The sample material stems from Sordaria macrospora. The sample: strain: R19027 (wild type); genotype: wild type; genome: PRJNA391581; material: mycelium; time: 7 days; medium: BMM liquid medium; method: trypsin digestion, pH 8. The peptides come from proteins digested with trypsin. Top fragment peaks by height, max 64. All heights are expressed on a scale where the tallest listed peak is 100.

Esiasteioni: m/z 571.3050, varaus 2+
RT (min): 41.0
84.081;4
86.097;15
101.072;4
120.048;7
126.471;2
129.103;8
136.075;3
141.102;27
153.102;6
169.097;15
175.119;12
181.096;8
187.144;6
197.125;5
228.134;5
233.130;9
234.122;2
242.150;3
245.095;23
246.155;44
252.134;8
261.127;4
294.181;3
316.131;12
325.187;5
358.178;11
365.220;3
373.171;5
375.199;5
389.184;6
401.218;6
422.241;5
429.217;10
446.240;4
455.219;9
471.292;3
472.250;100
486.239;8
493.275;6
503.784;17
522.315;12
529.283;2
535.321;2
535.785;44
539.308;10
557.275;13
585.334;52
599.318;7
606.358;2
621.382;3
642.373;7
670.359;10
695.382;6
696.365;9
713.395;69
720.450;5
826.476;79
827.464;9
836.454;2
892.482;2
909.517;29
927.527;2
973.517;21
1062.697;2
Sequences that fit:
- APM[+15.9949]LQIPEAR 99%
Modifications: oxidation on M3
Calculated monoisotopic mass: 1140.5961 Da
Error: -0.6 ppm
Cleavages seen: 9 of 9
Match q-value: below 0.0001
Order not fixed by the main ion series: none
Ion assignments: y1 175.12; y2 246.16; y3 375.20; y4 472.25; y5 585.33; y6 713.40; y7 826.48; y8 973.52; y9++ 535.79; b2 169.10; b3 316.13; b4 429.22; b5 557.28; b6 670.36; y4-NH3 455.22; y6-H2O 695.38; y6-NH3 696.37; y8-CH4SO 909.52; y9-CH4SO++ 503.78; b3-CH4SO 252.13; b4-CH4SO 365.22; b5-CH4SO 493.28; b6-CH4SO 606.36; a2 141.10; a4 401.22; a5 529.28; precursor-CH4SO++ 539.31; internal-M[+15.9949]L-CO 233.13; internal-LQ 242.15; internal-PM[+15.9949] 245.10; internal-M[+15.9949]L 261.13; internal-PM[+15.9949]L 358.18; internal-M[+15.9949]LQ 389.18; internal-PM[+15.9949]LQ 486.24; internal-PM[+15.9949]LQI 599.32; Imm-L/I 86.10; Imm-Q 101.07